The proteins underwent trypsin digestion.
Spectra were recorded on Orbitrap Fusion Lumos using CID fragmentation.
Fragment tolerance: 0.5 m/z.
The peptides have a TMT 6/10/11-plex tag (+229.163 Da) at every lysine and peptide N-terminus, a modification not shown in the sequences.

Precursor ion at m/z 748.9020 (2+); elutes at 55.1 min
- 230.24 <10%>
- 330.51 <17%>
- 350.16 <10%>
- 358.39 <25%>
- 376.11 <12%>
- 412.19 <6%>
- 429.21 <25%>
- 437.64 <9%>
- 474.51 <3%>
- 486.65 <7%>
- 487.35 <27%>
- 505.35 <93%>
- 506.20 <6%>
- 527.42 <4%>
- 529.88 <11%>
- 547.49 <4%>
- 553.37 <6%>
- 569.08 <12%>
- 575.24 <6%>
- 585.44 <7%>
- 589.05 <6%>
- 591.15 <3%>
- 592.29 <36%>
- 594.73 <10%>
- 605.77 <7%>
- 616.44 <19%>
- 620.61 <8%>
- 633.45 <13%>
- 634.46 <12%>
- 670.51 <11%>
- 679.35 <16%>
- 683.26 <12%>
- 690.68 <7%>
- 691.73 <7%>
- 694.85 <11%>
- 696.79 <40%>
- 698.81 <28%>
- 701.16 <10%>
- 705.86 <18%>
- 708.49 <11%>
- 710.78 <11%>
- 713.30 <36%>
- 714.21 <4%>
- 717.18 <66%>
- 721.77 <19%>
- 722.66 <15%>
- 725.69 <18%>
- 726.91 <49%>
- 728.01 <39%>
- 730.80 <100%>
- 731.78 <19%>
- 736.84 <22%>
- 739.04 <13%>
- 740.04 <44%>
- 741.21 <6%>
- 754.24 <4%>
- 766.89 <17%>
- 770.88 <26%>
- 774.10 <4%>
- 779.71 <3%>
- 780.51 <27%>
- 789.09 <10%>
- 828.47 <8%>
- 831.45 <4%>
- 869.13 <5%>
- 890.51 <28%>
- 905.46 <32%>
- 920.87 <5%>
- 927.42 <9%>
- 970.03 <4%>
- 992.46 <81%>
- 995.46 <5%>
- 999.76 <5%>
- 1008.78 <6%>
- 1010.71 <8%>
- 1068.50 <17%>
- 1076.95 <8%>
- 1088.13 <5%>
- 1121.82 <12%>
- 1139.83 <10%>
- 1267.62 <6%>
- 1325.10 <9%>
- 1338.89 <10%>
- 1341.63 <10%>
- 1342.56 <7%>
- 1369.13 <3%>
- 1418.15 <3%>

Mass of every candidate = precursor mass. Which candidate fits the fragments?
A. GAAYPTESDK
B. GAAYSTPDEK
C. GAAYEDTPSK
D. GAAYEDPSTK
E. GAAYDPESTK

Best fit: B
Matched b and y ions stand at 9 for A, 15 for B, 10 for C, 10 for D and 9 for E.

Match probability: 0.99
Interpreted peaks:
- 376.11: y1+
- 505.35: y2+
- 717.18: y4+
- 905.46: y6+
- 1068.50: y7+
- 605.77: y9++
- 429.21: b3+
- 592.29: b4+
- 679.35: b5+
- 780.51: b6+
- 992.46: b8+
- 487.35: y2-H2O+
- 412.19: b3-NH3+
- 575.24: b4-NH3+
- 740.04: parent-H2O++
- 506.20: y2+ iso1